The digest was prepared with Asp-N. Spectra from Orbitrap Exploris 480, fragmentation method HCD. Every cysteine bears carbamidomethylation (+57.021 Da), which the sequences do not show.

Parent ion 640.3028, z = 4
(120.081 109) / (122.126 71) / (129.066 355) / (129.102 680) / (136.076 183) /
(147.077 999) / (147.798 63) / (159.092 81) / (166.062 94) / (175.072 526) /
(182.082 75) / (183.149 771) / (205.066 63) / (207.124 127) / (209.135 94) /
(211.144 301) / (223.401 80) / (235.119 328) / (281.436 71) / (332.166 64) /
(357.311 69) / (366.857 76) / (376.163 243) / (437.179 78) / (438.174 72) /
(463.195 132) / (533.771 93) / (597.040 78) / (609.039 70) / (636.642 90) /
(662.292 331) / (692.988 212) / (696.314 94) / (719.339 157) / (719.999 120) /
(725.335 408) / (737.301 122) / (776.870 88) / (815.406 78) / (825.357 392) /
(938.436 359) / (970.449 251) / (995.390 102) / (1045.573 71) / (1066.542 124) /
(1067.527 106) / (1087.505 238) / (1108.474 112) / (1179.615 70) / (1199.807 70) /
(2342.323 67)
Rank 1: SSPIPHSDWNEELKLYAQSHGY
Confidence: very strong, 99%
Precursor error: -2.1 ppm; Neutral mass: 2557.182 Da
Fragment ions:
ion	m/z
y1	182.082
y3	376.163
y4	463.195
y6	662.292
y7	825.357
y8	938.436
y9	1066.542
y9^2+	533.771
y10	1179.615
y16^2+	970.449
y17^3+	692.988
y18^2+	1087.505
y18^3+	725.335
b2	175.072
a2	147.077
internal PI-28	183.149
internal PH-28	207.124
internal PI	211.144
internal PH	235.119
internal PHSD	437.179
internal PHSDWN	737.301
imm. Y	136.076
imm. W	159.092